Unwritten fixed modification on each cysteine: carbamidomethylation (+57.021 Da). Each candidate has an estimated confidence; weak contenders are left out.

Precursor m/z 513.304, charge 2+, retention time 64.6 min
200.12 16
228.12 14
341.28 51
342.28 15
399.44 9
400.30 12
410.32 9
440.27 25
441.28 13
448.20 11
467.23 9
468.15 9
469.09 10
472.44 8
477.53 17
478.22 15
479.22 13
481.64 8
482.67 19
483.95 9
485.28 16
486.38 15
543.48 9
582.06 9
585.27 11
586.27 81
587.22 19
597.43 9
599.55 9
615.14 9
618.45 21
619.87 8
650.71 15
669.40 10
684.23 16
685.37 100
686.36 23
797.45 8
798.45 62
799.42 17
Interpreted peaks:
200.12,a2
228.12,b2
341.28,b3
400.30,y3
440.27,b4
586.27,y5
587.22,y5 13C
685.37,y6
686.36,y6 13C
798.45,y7
799.42,y7 13C
Potential peptides:
1. NLLVSVQSR(+10) - confident
Monoisotopic mass: 1024.5905 Da; Bond coverage: 4 of 8; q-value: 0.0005; Observed mass: 1024.593 Da; Residues the ladder does not order: N1-L2, S5-V6, Q7-R9

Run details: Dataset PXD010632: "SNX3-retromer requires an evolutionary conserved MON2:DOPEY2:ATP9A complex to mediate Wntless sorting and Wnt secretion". The sample derives from Homo sapiens. The sample: strain: RPE-1; material: cell lysate; extract: GFP nanotrap immunoprecipitation; silac channels: GFP (light), GFP-SNX3 (medium), GFP-SNX12 (heavy). Enzyme: trypsin. These are CID spectra acquired on LTQ Orbitrap Velos. Low-resolution MS/MS; allow 0.5 m/z on fragment masses.